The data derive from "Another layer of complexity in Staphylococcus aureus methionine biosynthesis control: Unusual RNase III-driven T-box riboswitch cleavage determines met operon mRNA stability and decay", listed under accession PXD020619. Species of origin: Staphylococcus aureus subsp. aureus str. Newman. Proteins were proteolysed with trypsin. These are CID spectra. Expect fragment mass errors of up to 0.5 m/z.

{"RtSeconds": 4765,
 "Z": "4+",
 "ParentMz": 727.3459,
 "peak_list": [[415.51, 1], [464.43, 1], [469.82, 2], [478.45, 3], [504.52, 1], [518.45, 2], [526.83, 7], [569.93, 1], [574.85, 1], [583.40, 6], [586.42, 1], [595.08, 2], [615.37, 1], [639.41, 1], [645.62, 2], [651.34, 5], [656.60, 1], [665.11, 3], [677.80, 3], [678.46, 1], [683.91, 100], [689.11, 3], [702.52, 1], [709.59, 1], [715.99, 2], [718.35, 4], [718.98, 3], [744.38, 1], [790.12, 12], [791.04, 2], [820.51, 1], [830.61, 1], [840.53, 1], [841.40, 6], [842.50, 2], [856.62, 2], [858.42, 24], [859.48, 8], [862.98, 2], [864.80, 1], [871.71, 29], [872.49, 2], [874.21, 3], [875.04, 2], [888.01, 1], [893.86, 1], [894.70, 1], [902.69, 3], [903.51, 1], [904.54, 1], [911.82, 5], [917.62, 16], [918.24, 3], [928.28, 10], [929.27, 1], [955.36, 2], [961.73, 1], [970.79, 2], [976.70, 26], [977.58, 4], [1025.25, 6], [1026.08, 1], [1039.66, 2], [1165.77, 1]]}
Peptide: GVEYHSANPPLYDSSTFHQTSLGGDVK (0.99)
PTMs: none; Formula: C128H188N34O44; Intensity explained: 74%; Bonds covered: 8 of 26; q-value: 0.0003; Source protein: cysteine-S-conjugate beta-lyase (NWMN_0350, A0A0H3K6W7)
Interpreted peaks:
- 478.45: b9++
- 583.40: b11++
- 595.08: y11++
- 665.11: b12++
- 683.91: y19+++
- 689.11: y13++
- 790.12: y15++
- 841.40: b8-NH3
- 842.50: b8-NH3 iso1
- 858.42: b8
- 859.48: b8 iso1
- 871.71: y16++
- 917.62: y25+++
- 928.28: y17++
- 976.70: y18++
- 1025.25: y19++